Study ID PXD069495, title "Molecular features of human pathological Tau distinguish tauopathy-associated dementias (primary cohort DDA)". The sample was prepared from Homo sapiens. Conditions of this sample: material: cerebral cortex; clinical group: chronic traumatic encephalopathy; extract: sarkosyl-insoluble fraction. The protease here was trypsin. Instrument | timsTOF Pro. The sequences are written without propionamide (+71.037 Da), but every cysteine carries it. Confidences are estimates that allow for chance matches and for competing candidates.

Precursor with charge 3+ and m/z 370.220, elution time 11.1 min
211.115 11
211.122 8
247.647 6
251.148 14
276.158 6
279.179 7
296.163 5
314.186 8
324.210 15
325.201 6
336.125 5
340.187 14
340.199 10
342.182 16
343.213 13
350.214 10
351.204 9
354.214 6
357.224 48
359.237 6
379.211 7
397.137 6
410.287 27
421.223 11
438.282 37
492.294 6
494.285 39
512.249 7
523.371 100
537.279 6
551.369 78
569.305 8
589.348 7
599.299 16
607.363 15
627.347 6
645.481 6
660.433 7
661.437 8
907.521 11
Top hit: ARPLLHVM[+15.9949]R (confidence 95%)
Modifications: oxidation on M8 | Elemental formula: C48H85N17O11S | Calculated mass: 1107.6335 Da | Explained intensity: 58% | Cleavages seen: 4 of 8 | Protein match: Brefeldin A-inhibited guanine nucleotide-exchange protein 3 (ARFGEF3, Q5TH69) | Organism: Homo sapiens | Precursor neutral mass: 1107.638 Da | Order not fixed by the main ion series: A1-P3, V7-R9
Assigned peaks:
* 211.12 = y3++
* 211.12 = b2-NH3+
* 325.20 = b3+
* 357.22 = y3-CH4SO+
* 410.29 = a4+
* 421.22 = y3+
* 438.28 = b4+
* 494.29 = y4-CH4SO+
* 523.37 = a5+
* 551.37 = b5+